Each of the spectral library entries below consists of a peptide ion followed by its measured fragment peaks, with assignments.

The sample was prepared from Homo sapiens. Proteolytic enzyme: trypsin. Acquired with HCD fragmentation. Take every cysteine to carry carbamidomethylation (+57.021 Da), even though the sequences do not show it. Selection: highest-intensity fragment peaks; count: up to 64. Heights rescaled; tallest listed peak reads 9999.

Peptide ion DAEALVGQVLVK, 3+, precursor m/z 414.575
102.055 = 262 <E immonium>
120.081 = 2069
129.102 = 1198 <y1-H2O>
130.086 = 908 <y1-NH3>
131.107 = 339
133.085 = 1376
136.076 = 513
147.112 = 1478 <y1>
157.133 = 261
158.093 = 281
159.076 = 1283 <a2>
169.097 = 1410
173.092 = 399
175.118 = 1145
177.111 = 321
185.128 = 310
185.165 = 348
186.086 = 1316
187.071 = 1805 <b2>
187.108 = 2364
191.118 = 280
199.180 = 839
201.086 = 887
201.123 = 9999
213.159 = 442
214.118 = 933
216.097 = 431
228.133 = 293
229.118 = 478
246.181 = 929 <y2>
257.070 = 1400
270.145 = 371
272.171 = 536
285.154 = 1101 <int. VGQ>
287.170 = 1138
300.137 = 2193
300.190 = 282
315.166 = 1066
316.112 = 1894 <b3>
337.154 = 264
341.217 = 1062 <int. QVL>
342.603 = 261
346.954 = 1266
353.177 = 268
359.264 = 1171 <y3>
361.007 = 1424
369.172 = 514
371.187 = 384
385.225 = 511
387.152 = 2375 <b4>
398.239 = 457 <int. LVGQ>
458.335 = 740 <y4>
468.032 = 289
500.231 = 435 <b5>
528.245 = 357
550.285 = 292
569.366 = 411 <y5-NH3>
600.411 = 2403
626.376 = 294 <y6-NH3>
643.411 = 2588 <y6>
742.477 = 421 <y7>
976.806 = 258
1107.991 = 286
1282.930 = 256
Estimated confidence: very high

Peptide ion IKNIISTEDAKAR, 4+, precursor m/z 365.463
102.055 = 873 <E immonium>
116.071 = 2023
120.081 = 1128
129.102 = 3069
133.043 = 442
143.082 = 1990
161.092 = 2693 <int. ST-CO>
171.076 = 1771 <int. ST-H2O>
175.119 = 1452 <y1>
183.113 = 301
189.087 = 2416 <int. ST>
200.139 = 1341 <int. AK>
203.103 = 809 <int. TE-CO>
221.163 = 2024
223.148 = 1853 <y4^2>
228.134 = 944 <int. NI>
231.098 = 514 <int. TE>
242.186 = 1158 <b2>
246.156 = 1970 <y2>
255.194 = 3991
262.086 = 323
269.191 = 662
271.140 = 404
277.705 = 2744
280.661 = 744 <y5^2>
293.222 = 436
300.119 = 768
325.703 = 612
328.234 = 740 <a3>
336.177 = 1946 <y6-H2O^2>
339.203 = 1266 <b3-NH3>
345.183 = 1670 <y6^2>
346.125 = 347 <int. TED>
356.229 = 2106 <b3>
360.515 = 350
361.222 = 401
367.198 = 491
374.251 = 1337 <y3>
384.224 = 3789
386.701 = 646 <y7-H2O^2>
390.246 = 1459
395.707 = 2617 <y7^2>
404.738 = 890
407.265 = 313
412.699 = 1218
415.212 = 343
424.292 = 1094
430.140 = 296
430.218 = 1391 <y8-H2O^2>
433.157 = 299 <int. STED>
439.223 = 9999 <y8^2>
441.319 = 1444 <a4>
445.288 = 2856 <y4>
452.287 = 821 <b4-NH3>
460.254 = 607
469.314 = 3012 <b4>
495.765 = 338 <y9^2>
503.330 = 750
560.315 = 4162 <y5>
650.399 = 471
671.347 = 695 <y6-H2O>
689.358 = 4914 <y6>
790.406 = 509 <y7>
877.438 = 326 <y8>
Estimated confidence: very high